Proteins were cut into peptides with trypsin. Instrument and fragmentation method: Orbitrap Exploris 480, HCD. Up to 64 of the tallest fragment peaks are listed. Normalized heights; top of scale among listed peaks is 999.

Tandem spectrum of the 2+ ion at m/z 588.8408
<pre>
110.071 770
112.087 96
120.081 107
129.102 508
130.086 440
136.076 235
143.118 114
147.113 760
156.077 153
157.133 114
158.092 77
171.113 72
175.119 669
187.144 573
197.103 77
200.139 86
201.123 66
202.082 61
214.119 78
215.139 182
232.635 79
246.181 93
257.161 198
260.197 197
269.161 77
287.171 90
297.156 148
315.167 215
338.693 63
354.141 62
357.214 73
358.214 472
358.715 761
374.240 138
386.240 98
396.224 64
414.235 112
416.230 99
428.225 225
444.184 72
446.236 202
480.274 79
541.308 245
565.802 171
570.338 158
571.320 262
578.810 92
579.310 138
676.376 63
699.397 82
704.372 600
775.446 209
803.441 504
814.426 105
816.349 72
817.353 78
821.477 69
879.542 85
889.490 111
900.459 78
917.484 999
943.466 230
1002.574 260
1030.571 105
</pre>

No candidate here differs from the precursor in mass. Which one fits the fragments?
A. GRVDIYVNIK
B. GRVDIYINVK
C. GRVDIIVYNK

A, i.e. GRVDIYVNIK.

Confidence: almost certain
Explained peaks:
m/z 917.48: b8
m/z 147.11: y1
m/z 704.37: b6
m/z 129.10: y1-H2O
m/z 803.44: b7
m/z 130.09: y1-NH3
m/z 1002.57: a9
m/z 541.31: b5
m/z 136.08: imm. Y
m/z 428.23: b4
m/z 775.45: a7
m/z 260.20: y2
m/z 374.24: y3
m/z 889.49: a8
m/z 1030.57: b9
m/z 112.09: imm. R-NH3
m/z 900.46: b8-NH3
m/z 197.10: b2-NH3
m/z 357.21: y3-NH3
m/z 676.38: a6